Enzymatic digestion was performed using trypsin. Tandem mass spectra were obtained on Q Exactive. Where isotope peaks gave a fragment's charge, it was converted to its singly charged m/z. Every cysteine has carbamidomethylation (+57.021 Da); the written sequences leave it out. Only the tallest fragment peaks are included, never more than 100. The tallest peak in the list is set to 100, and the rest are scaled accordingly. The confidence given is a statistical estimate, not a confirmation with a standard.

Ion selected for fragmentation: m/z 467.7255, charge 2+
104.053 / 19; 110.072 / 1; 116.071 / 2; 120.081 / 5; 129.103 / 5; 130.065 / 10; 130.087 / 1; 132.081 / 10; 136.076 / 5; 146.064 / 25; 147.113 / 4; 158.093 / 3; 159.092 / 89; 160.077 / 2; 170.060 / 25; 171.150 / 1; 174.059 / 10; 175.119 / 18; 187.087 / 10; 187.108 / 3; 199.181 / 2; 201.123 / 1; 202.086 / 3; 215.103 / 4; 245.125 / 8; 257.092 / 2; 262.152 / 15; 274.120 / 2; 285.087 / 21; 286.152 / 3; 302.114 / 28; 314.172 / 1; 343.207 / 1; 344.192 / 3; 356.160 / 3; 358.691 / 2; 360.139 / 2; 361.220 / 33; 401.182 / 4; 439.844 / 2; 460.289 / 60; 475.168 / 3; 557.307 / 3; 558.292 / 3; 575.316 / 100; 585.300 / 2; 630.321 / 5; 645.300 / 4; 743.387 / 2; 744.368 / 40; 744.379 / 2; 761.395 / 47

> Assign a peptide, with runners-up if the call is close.
- (ac)-MWDVVSR - 0.99

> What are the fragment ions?
imm M (104.05), a1 (146.06), y1-NH3 (158.09), imm W (159.09), b1 (174.06), y1 (175.12), internal VS (187.11), internal DV (215.10), y2-NH3 (245.13), y2 (262.15), internal WD-CO (274.12), internal WD (302.11), internal DVV (314.17), y3-H2O (343.21), y3-NH3 (344.19), b2 (360.14), y3 (361.22), internal WDV (401.18), y4 (460.29), b3 (475.17), y5-H2O (557.31), y5-NH3 (558.29), y5 (575.32), y6-H2O (743.39), y6-NH3 (744.37), y6 (761.40)

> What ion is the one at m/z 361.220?
The ion observed at m/z 361.220 is y3. It represents the last 3 residues (VSR), charge 1+.

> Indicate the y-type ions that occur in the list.
y1, y2, y3, y4, y5 and y6.